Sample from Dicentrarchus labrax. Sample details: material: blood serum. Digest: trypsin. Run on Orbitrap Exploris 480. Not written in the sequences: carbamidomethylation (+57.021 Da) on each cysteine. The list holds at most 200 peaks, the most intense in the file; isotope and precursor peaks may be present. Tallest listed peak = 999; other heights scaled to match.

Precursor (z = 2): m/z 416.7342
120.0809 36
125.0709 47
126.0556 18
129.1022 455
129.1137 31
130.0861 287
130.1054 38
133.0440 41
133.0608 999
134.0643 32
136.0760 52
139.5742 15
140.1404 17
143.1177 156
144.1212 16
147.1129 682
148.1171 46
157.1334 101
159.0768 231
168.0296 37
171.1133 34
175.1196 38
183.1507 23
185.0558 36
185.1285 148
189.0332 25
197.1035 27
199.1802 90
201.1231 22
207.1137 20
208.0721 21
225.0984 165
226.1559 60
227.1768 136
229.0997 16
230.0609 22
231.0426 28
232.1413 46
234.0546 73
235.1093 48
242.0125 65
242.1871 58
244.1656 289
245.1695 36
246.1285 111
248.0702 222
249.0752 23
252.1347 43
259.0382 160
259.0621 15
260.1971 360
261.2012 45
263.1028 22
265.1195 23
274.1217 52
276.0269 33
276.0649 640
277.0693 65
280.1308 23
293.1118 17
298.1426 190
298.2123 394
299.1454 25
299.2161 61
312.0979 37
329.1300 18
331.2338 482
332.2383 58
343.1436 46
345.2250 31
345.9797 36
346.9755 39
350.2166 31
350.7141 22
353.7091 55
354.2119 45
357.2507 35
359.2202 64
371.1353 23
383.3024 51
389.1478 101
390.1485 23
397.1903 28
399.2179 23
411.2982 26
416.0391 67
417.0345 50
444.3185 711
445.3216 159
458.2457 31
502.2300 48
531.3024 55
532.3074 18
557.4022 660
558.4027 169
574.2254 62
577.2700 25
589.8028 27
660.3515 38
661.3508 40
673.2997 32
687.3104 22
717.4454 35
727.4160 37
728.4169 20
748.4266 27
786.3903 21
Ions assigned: 129.10 [y(1)-18] | 130.09 [y(1)-17] | 130.11 [y(1)-18 13C] | 133.04 [imm. C(cam)] | 147.11 [y(1)] | 148.12 [y(1) 13C] | 242.19 [y(2)-18] | 248.07 [a(2)] | 249.08 [a(2) 13C] | 260.20 [y(2)] | 261.20 [y(2) 13C] | 276.06 [b(2)] | 277.07 [b(2) 13C] | 298.21 [int. IAI] | 299.22 [int. IAI 13C] | 359.22 [y(6)(2+)] | 371.14 [b(3)-18] | 389.15 [b(3)] | 390.15 [b(3) 13C] | 411.30 [int. IAIL] | 444.32 [y(4)] | 445.32 [y(4) 13C] | 458.25 [int. CIAI] | 557.40 [y(5)] | 558.40 [y(5) 13C]
Interpretation: DCIAILK
Estimated confidence: fair, 80%
Alternatives: DCIIALK [speculative, 15%]
The peaks leave doubt about the order of one residue pair.
Measured neutral mass: 831.454 Da